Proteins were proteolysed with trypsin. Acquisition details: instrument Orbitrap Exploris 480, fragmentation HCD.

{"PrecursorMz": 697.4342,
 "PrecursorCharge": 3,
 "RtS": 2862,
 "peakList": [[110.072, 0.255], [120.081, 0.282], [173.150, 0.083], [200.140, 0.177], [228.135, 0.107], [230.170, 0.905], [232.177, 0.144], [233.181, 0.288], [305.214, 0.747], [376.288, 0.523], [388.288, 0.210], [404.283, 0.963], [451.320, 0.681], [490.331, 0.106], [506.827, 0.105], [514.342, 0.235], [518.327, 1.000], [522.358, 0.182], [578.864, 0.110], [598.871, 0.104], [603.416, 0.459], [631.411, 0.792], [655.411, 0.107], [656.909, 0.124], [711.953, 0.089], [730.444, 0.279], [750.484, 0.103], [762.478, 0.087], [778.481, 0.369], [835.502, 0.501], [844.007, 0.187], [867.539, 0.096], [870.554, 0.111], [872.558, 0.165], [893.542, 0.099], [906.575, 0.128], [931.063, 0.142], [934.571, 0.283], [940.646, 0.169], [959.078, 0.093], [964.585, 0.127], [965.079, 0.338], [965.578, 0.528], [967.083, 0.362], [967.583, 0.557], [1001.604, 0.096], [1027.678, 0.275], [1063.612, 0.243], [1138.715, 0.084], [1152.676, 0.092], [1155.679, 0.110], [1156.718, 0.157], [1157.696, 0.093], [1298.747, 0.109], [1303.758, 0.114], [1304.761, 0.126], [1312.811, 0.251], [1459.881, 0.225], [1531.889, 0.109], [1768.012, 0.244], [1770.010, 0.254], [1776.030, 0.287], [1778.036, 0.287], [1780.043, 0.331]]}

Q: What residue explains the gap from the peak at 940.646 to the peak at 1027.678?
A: That is a gap of 87.032, so it matches serine (S) (residue mass 87.032).

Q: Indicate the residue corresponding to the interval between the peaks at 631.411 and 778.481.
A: For a gap of 147.070, the match is phenylalanine (F), with residue mass 147.068.

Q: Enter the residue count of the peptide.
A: Residues: 11.

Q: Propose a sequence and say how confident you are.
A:
- (+304.21)-VNIFGVESGK(+304.21)K(+304.21): very high, 99%

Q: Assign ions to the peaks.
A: 451.320 is y1 +K(+304.21); 940.646 is y3 +GK(+304.21); 1027.678 is y4 +S; 514.342 is y4++; 1156.718 is y5 +E; 578.864 is y5++; 1312.811 is y7 +GV; 656.909 is y7++; 1459.881 is y8 +F; 730.444 is y8++; 844.007 is y10++ +NI; 404.283 is b1 +(+304.21)-V; 518.327 is b2 +N; 631.411 is b3 +I; 778.481 is b4 +F; 835.502 is b5 +G; 934.571 is b6 +V; 1063.612 is b7 +E; 1138.715 is y5-H2O; 376.288 is a1; 490.331 is a2; 603.416 is a3; 750.484 is a4; 906.575 is a6; 200.140 is int(NI-CO); 228.135 is int(NI); 120.081 is Imm-F; 305.214 is intact tag

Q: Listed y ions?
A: y1, y3, y4, y5, y7, y8 and y10.

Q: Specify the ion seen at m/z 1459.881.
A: The peak at m/z 1459.881 is y8: the last 8 residues (FGVESGKK), charge 1+.

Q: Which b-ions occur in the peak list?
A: b1, b2, b3, b4, b5, b6 and b7.